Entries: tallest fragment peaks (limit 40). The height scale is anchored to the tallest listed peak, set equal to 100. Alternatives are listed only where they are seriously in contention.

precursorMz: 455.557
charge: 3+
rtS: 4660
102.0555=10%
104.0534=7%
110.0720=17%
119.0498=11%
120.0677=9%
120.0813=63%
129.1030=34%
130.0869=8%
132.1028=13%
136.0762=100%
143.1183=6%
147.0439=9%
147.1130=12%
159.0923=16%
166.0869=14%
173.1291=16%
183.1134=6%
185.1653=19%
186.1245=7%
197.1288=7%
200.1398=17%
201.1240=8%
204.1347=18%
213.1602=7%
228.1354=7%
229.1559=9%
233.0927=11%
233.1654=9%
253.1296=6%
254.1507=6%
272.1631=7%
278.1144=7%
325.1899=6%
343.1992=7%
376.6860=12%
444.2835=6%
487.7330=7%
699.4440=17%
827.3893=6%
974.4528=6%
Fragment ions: y1 (147.1130) | y2 (204.1347) | y7 (827.3893) | y8 (974.4528) | y8++ (487.7330) | b2 (278.1144) | y1-H2O (129.1030) | y1-NH3 (130.0869) | y2-H2O (186.1245) | internal NL-CO (200.1398) | internal NL (228.1354) | imm(E) (102.0555) | imm(H) (110.0720) | imm(F) (120.0813) | imm(Y) (136.0762)
Proposed sequence: YNLFDHEIEGK (confidence 0.90)
Mods: none
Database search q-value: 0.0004
Source protein: Bactericidal permeability-increasing protein (NEMVEDRAFT_v1g170435, A7SGM5)
Location: 174-184
Protein's organism: Nematostella vectensis
Neutral mass: 1363.649 Da
Cleavage: one end was not made by the enzyme

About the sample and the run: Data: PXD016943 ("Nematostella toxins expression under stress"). The sample was taken from Nematostella vectensis. Three female polyps per tube frozen in liquid nitrogen, lysed in 8 M urea/400 mM ammonium bicarbonate, centrifuged, BCA assay; 10 µg protein analysed by LC-MS/MS on Q Exactive Plus, label-free quantification, technical triplicates. Conditions of this sample: material: whole polyps (3 females pooled); strain: North Carolina population; treatment: control (20 °C, normal conditions). The digestion used trypsin. Fragmentation was carried out by HCD.